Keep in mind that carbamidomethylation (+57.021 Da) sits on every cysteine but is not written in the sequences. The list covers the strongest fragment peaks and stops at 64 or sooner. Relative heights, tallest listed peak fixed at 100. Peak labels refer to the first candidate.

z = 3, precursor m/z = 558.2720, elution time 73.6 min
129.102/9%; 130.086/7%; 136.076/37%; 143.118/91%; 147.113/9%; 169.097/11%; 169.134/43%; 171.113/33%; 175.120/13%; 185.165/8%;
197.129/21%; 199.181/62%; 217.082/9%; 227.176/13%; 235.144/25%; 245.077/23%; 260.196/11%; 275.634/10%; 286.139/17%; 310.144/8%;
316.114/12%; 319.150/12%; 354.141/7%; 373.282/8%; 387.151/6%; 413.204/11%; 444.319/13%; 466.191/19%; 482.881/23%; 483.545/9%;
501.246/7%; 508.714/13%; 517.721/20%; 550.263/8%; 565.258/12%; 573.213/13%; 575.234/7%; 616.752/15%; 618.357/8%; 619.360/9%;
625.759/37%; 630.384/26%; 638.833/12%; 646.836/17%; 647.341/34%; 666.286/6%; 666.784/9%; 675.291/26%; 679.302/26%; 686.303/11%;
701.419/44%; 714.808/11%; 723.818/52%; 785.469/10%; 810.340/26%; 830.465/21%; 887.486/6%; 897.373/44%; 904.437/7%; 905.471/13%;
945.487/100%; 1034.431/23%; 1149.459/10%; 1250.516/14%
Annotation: 175.120 = y1 +R | 466.191 = y3 +CM | 565.258 = y4 +V | 679.302 = y5 +N | 810.340 = y6 +M | 897.373 = y7 +S | 1034.431 = y8 +H | 517.721 = y8^2 | 1149.459 = y9 +D | 575.234 = y9^2 | 1250.516 = y10 +T | 625.759 = y10^2 | 675.291 = y11^2 +V | 723.818 = y12^2 +P | 482.881 = y12^3 | 227.176 = b2 +LI | 508.714 = y8-H2O^2 | 616.752 = y10-H2O^2 | 666.286 = y11-H2O^2 | 666.784 = y11-NH3^2 | 714.808 = y12-H2O^2 | 199.181 = a2 | 354.141 = int TDH | 413.204 = int PVTD | 550.263 = int PVTDH
Rank 1: LIPVTDHSMNVCMR
Estimated confidence: 99%
Calculated mass: 1671.7895 Da
Mass error: +2.8 ppm
Backbone bonds with an ion: 11 of 13
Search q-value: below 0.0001
From protein: Discoidin domain-containing receptor 2 (Ddr2, Q62371)
Location: 166-179
Protein's organism: Mus musculus
Order not fixed by the main ion series: C12-M13
Likely interfering peptide: AVDEAADALLK (2+, m/z 558.30): 147.113 = y1 | 171.113 = b2 | 260.196 = y2 | 286.139 = b3 | 373.282 = y3 | 444.319 = y4 | 630.384 = y6 | 701.419 = y7 | 830.465 = y8 | 945.487 = y9

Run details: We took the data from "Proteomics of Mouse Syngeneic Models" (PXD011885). Derived from Mus musculus. Lysis in 100 mM sodium carbonate; 20,000 g pellet as membrane fraction solubilised in RIPA; FASP digestion with trypsin/LysC; nano-LC C18 EASY-Spray column on Q Exactive, label-free (LFQ). Recorded for this sample: strain: LLCsr; tumor type: lung cancer; extract: membrane-enriched fraction. The proteins had been digested by trypsin. Measured on Q Exactive (HCD).